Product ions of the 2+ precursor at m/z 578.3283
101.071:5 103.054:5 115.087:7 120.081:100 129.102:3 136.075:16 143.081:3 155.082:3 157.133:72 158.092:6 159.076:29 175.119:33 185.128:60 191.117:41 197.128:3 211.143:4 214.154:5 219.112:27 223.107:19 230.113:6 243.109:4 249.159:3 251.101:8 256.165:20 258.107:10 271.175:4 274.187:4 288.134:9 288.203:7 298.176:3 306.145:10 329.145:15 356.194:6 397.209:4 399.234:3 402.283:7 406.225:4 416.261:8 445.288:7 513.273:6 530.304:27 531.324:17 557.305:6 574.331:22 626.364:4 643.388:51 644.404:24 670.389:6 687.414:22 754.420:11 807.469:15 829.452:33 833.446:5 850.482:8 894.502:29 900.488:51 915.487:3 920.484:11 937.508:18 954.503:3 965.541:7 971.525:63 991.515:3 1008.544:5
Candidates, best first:
1. ALAAE[Carbamidomethyl]LNQLR 0.90
Share of listed intensity explained: 49%
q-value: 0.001
Source protein: Glial fibrillary acidic protein (GFAP, P14136)
Protein positions: 96-105
Taxon: Homo sapiens
Observed mass: 1154.642 Da
Order taken from the database: A1-L2
Annotation: 101.071 imm Q; 115.087 internal-AA-CO; 143.081 internal-AA; 157.133 a2; 158.092 y1-NH3; 175.119 y1; 185.128 b2; 230.113 internal-AE[Carbamidomethyl]-CO; 243.109 internal-NQ; 256.165 b3; 258.107 internal-AE[Carbamidomethyl]; 271.175 y2-NH3; 288.203 y2; 329.145 internal-AAE[Carbamidomethyl]; 356.194 internal-LNQ; 399.234 y3-NH3; 406.225 y6-H2O²⁺; 416.261 y3; 530.304 y4; 626.364 y5-NH3; 643.388 y5; 829.452 y6; 900.488 y7; 954.503 y8-NH3; 971.525 y8

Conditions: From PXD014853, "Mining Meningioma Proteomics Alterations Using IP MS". The biological source of the sample is Homo sapiens. Proteolysis: trypsin. The fragmentation method was HCD, and the measurements were made on Q Exactive.